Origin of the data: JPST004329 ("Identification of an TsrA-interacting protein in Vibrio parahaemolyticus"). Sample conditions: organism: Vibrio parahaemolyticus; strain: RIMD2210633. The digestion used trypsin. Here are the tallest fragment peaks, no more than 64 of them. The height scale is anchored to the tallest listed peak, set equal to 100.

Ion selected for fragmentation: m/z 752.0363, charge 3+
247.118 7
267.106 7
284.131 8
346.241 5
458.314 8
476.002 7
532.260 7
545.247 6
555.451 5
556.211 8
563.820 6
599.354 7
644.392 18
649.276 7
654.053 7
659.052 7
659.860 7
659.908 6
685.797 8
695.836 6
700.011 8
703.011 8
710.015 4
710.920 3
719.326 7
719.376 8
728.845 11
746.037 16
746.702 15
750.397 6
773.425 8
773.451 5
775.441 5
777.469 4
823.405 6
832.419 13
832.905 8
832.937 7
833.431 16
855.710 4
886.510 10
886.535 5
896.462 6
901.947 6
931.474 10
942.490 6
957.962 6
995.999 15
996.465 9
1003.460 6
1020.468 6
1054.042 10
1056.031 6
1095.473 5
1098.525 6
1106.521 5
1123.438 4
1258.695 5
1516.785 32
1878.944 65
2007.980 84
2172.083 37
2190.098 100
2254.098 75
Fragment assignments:
- y4, 458.314
- y9-NH3(2+), 563.820
- y5, 644.392
- p-H2O(3+), 746.037
- y14-NH3(2+), 750.397
- y6, 773.425
- y15-H2O(2+), 823.405
- y15(2+), 832.419
- y7, 886.510
- y16(2+), 896.462
- y17-NH3(2+), 931.474
- y18-NH3(2+), 995.999
- b18-NH3(2+), 1003.460
- y19(2+), 1054.042
- y10, 1258.695
- y14, 1516.785
- y17, 1878.944
- y18, 2007.980
- p, 2254.098
Possible peptides:
1) M(ox)VESQFGSGGDKELEWLIGR	firm
PTMs: oxidation on M1; Elemental formula: C98H152N26O33S; Error: +6.0 ppm; Intensity explained: 48%; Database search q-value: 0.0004; Order taken from the database: G7-G10, D11-E13, L17-R20